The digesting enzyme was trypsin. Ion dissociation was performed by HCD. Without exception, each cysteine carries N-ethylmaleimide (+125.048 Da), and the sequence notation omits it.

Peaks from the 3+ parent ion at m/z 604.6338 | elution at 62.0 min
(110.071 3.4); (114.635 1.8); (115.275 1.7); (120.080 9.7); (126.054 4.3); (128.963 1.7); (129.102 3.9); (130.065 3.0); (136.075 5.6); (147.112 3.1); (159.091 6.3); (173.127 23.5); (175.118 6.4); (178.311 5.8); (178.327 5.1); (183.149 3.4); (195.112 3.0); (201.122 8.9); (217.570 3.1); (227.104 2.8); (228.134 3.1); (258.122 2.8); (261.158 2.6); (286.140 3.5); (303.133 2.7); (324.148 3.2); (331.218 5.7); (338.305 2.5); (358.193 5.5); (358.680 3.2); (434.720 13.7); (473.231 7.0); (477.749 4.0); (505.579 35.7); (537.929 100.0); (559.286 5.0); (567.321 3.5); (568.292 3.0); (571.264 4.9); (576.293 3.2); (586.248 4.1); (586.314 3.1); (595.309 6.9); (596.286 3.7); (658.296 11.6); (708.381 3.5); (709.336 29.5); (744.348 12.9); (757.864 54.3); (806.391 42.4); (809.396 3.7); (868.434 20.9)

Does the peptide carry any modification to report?
None to report.

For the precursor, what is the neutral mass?
The m/z less the proton mass (1.00728), all multiplied by 3, is 1810.880 Da.

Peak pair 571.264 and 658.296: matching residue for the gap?
For a gap of 87.032, the match is serine (S), with residue mass 87.032.

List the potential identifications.
SLPPPEWHPISPACR
Probability correct: 0.99
Other possibilities: none in contention

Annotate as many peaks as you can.
175.118,y1 +R
571.264,y4 +PAC
658.296,y5 +S
868.434,y7 +PI
434.720,y7 2+
596.286,y9 2+ +WH
709.336,y11 2+ +PE
757.864,y12 2+ +P
505.579,y12 3+
806.391,y13 2+ +P
537.929,y13 3+
201.122,b2 +SL
173.127,a2
195.112,int PP
227.104,int PE
744.348,int PPPEWH
110.071,H immonium
159.091,W immonium